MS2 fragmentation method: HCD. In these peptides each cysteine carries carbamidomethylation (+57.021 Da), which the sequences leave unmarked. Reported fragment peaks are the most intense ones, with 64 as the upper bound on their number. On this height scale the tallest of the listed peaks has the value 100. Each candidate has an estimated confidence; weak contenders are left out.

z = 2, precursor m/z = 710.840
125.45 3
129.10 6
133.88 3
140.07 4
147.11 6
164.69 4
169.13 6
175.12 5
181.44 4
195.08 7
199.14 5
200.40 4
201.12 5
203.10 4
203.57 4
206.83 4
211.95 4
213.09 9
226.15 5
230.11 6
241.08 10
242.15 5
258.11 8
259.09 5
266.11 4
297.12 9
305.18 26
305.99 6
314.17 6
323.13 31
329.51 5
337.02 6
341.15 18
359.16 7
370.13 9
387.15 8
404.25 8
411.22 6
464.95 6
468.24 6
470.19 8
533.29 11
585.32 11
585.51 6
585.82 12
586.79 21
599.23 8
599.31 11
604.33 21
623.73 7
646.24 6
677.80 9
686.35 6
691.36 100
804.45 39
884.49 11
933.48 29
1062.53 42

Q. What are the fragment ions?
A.
147.11 → y1
305.18 → y3
404.25 → y4
533.29 → y5
604.33 → y6
691.36 → y7
804.45 → y8
933.48 → y9
1062.53 → y10
359.16 → b3
129.10 → y1-H2O
201.12 → y2-NH3
586.79 → y11-H2O++
213.09 → b2-H2O
341.15 → b3-H2O
470.19 → b4-H2O
599.23 → b5-H2O
203.10 → a2
230.11 → TQ internal
241.08 → EE-H2O internal
258.11 → QE internal
259.09 → EE internal
387.15 → QEE internal

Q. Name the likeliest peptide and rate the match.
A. ETQEEISAEVSAK [0.90]

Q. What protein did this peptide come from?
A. Putative RNA-binding protein Luc7-like 1 (LUC7L, Q9NQ29), residues 110 to 122.

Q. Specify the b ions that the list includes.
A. b3.

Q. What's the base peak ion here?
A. Ion y7 is the peak at m/z 691.36: the last 7 residues (SAEVSAK), charge 1+.

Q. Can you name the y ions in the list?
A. y1, y3, y4, y5, y6, y7, y8, y9 and y10.